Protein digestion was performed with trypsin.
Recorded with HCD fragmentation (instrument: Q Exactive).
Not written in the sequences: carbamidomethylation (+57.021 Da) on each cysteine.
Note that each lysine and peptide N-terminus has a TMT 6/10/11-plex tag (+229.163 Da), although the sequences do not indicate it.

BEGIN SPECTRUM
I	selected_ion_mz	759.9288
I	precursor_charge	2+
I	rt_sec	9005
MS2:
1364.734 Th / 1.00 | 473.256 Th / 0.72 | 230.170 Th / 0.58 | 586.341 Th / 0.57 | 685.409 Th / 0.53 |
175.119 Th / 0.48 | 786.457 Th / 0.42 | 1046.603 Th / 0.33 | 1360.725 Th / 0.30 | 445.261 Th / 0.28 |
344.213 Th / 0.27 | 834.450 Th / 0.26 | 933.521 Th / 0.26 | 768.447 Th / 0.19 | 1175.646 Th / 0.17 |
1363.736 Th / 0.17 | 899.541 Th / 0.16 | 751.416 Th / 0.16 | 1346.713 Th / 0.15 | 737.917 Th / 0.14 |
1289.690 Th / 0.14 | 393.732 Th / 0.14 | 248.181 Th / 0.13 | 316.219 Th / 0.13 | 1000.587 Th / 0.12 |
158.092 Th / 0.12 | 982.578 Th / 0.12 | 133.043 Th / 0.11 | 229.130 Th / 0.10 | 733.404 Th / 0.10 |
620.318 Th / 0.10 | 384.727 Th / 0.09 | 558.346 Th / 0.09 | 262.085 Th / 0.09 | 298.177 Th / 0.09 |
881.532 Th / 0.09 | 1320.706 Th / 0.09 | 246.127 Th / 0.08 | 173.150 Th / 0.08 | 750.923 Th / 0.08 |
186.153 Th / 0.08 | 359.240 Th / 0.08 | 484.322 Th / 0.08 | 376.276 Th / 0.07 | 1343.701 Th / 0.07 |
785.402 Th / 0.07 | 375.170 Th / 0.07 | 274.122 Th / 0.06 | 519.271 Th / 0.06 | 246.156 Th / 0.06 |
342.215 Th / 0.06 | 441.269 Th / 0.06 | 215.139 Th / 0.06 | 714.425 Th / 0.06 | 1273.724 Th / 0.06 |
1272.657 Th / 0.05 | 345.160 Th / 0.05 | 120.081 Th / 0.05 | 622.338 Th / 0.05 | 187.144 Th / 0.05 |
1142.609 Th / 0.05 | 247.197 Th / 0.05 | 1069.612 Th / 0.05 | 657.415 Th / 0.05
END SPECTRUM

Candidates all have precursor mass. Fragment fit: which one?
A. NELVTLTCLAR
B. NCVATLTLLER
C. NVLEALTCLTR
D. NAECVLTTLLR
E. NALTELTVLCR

Option A: NELVTLTCLAR. Matching b and y ions: 17 for A, 3 for B, 5 for C, 3 for D and 3 for E.

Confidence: 0.99
What each peak is: 175.119 y1, 246.156 y2, 359.240 y3, 519.271 y4, 620.318 y5, 733.404 y6, 834.450 y7, 933.521 y8, 1046.603 y9, 1175.646 y10, 344.213 b1, 473.256 b2, 586.341 b3, 685.409 b4, 786.457 b5, 899.541 b6, 1000.587 b7, 158.092 y1-17, 229.130 y2-17, 342.215 y3-17, 768.447 b5-18, 881.532 b6-18, 982.578 b7-18, 1142.609 b8-18, 316.219 a1, 445.261 a2, 558.346 a3, 657.415 a4, 750.923 parent-18^2+, 751.416 parent-17^2+, 187.144 int. TL-28, 215.139 int. TL, 246.127 int. CL-28, 262.085 int. TC, 274.122 int. CL, 345.160 int. CLA, 375.170 int. LTC, 133.043 immonium C(cam), 230.170 whole tag